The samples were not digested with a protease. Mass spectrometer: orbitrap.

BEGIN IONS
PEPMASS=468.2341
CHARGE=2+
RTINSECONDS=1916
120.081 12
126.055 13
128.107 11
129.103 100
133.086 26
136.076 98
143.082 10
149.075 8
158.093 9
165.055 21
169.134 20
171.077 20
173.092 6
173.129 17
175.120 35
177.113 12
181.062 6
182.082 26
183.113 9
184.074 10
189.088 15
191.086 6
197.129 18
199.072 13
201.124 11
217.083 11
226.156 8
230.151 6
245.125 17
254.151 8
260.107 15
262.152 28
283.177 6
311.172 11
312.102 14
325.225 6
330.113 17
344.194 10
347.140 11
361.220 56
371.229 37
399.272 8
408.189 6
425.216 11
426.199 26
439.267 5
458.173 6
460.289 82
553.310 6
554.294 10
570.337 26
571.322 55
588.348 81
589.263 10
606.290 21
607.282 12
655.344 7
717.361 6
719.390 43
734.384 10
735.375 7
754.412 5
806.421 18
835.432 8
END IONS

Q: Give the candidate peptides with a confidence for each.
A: ESMQVVSR
Conf.: almost certain, 99%

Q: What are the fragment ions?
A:
158.093 → y1-NH3
175.120 → y1
189.088 → a2
199.072 → b2-H2O
217.083 → b2
245.125 → y2-NH3
260.107 → MQ internal
262.152 → y2
330.113 → b3-H2O
344.194 → y3-NH3
347.140 → SMQ internal
361.220 → y3
458.173 → b4-H2O
460.289 → y4
570.337 → y5-H2O
571.322 → y5-NH3
588.348 → y5
719.390 → y6
806.421 → y7